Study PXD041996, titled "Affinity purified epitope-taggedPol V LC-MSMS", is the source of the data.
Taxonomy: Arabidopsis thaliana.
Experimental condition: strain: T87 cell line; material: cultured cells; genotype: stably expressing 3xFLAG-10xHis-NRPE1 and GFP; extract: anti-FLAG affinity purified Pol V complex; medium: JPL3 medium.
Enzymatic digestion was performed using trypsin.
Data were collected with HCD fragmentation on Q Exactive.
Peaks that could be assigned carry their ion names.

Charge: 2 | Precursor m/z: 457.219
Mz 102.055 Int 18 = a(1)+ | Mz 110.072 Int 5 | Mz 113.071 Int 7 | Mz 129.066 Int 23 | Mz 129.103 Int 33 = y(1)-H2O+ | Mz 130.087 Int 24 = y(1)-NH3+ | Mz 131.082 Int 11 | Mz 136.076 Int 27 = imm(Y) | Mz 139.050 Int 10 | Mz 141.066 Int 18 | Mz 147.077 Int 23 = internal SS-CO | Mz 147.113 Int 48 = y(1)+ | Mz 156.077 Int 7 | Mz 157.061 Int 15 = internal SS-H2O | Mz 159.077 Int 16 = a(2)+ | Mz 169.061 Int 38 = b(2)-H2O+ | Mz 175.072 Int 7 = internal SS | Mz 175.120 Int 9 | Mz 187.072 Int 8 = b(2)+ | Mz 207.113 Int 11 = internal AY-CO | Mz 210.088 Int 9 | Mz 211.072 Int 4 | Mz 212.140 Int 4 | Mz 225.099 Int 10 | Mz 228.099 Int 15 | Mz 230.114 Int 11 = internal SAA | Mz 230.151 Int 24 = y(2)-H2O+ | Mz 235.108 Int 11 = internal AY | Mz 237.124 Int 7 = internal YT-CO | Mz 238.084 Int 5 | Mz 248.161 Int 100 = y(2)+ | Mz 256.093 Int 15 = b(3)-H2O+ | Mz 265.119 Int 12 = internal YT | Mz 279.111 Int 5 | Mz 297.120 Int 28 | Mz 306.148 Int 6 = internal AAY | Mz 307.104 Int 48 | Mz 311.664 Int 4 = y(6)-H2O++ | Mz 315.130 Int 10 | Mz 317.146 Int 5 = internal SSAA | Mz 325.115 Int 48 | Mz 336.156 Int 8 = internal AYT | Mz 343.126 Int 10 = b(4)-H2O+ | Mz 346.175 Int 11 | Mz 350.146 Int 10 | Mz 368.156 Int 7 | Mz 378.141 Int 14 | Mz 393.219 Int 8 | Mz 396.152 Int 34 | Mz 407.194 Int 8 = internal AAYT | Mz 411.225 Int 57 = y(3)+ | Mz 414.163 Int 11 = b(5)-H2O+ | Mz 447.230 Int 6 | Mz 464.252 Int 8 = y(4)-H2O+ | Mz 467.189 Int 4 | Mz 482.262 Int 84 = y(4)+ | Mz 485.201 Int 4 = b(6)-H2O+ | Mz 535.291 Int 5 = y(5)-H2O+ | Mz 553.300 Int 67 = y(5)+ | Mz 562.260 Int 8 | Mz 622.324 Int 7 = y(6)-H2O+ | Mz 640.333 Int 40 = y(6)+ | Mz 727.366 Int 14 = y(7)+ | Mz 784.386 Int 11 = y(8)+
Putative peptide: EGSSAAYTK (confidence 99%)
Intensity explained: 68%
Cleavages seen: 8 of 8
Measured neutral mass: 912.423 Da